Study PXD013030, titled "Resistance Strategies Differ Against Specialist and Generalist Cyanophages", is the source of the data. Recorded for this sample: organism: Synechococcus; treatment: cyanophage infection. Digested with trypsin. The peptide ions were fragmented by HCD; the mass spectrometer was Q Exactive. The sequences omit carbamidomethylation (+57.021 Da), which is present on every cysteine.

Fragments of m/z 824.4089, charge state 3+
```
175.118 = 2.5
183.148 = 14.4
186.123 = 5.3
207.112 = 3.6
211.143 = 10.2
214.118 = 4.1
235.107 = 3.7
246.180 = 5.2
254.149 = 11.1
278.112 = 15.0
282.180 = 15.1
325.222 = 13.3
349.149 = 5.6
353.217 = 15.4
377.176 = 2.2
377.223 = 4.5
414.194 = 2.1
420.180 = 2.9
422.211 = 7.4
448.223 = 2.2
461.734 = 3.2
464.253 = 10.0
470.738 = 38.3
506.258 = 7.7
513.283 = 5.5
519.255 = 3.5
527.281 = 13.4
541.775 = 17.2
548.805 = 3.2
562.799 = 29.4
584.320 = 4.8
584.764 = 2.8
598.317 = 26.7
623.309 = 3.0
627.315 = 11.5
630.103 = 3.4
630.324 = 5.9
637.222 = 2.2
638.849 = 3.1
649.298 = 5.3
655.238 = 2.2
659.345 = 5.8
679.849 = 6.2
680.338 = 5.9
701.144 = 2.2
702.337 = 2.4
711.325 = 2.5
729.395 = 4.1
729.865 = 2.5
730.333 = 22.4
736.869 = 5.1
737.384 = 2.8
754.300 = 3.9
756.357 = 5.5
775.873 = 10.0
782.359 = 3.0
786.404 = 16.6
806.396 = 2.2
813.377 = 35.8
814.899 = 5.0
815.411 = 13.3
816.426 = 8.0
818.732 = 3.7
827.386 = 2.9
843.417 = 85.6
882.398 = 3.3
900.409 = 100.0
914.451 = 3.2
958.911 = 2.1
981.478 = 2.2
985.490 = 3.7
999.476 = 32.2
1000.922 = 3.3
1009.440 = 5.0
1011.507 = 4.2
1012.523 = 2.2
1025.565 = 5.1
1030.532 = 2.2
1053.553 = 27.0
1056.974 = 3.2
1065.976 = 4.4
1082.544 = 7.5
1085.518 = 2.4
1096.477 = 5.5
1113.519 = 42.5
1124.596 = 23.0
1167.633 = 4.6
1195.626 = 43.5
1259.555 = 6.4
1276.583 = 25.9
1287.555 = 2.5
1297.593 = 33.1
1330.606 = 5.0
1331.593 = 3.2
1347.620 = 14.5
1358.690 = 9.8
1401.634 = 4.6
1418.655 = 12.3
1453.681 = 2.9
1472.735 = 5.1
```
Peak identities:
mz,ion
246.180,y2 +VK
377.223,y3 +M
464.253,y4 +S
627.315,y5 +Y
756.357,y6 +E
813.377,y7 +G
900.409,y8 +S
999.476,y9 +V
1113.519,y10 +N
1276.583,y11 +Y
1347.620,y12 +A
1418.655,y13 +A
814.899,y15^2 +PI
730.333,b6
843.417,b7 +L
422.211,b7^2
470.738,b8^2 +P
1053.553,b9 +I
527.281,b9^2
1124.596,b10 +A
562.799,b10^2
1195.626,b11 +A
598.317,b11^2
1358.690,b12 +Y
679.849,b12^2
1472.735,b13 +N
736.869,b13^2
786.404,b14^2 +V
882.398,y8-18
1259.555,y11-17
1401.634,y13-17
461.734,b8-18^2
702.337,a6
1025.565,a9
1167.633,a11
818.732,prec-17^3
183.148,internal LP-28
186.123,internal NV-28
207.112,internal AY-28
211.143,internal LP
214.118,internal NV
235.107,internal AY
278.112,internal YN
282.180,internal PIA
349.149,internal AYN
353.217,internal PIAA
630.324,internal PIAAYN
Peptide candidates:
- LRN(deam)ESELPIAAYNVSGEYSMVK | fair
Precursor neutral mass: 2470.205 Da